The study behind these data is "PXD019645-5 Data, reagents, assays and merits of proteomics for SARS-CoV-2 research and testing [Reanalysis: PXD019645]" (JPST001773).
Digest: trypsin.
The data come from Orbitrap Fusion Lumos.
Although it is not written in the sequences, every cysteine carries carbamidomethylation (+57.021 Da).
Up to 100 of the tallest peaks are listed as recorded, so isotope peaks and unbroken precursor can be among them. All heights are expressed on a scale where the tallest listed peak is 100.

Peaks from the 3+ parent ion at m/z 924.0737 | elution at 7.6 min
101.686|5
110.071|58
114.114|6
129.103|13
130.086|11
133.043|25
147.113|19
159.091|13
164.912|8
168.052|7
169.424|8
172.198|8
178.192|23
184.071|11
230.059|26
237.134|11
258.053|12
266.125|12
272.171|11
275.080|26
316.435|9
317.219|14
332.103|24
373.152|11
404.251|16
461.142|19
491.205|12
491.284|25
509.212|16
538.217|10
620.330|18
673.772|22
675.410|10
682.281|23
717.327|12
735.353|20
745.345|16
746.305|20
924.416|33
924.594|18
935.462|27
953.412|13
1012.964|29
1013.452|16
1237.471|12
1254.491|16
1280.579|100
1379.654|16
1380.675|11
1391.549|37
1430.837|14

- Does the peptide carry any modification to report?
  Modifications to report: none.

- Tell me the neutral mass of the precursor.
  That works out to 2769.199 Da: (m/z − 1.00728) × 3.

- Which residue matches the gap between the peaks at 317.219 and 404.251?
  The gap amounts to 87.032; the matching residue is serine (S) at residue mass 87.032.

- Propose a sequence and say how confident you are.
  CNGEWVHQNEHVSEESLDESSGLK - 99%

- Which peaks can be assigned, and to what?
  110.071 [immonium H], 129.103 [y1-H2O], 130.086 [y1-NH3], 133.043 [a1], 147.113 [y1], 159.091 [immonium W], 237.134 [int. VH], 258.053 [b2-NH3], 266.125 [int. HQ], 275.080 [b2], 317.219 [y3], 332.103 [b3], 373.152 [int. GEW], 404.251 [y4], 461.142 [b4], 491.284 [y5], 509.212 [int. HQNE], 620.330 [y6], 735.353 [y7], 746.305 [b6], 935.462 [y9], 1012.964 [y18(2+)], 1237.471 [b10-NH3], 1254.491 [b10], 1280.579 [y12], 1379.654 [y13], 1391.549 [b11]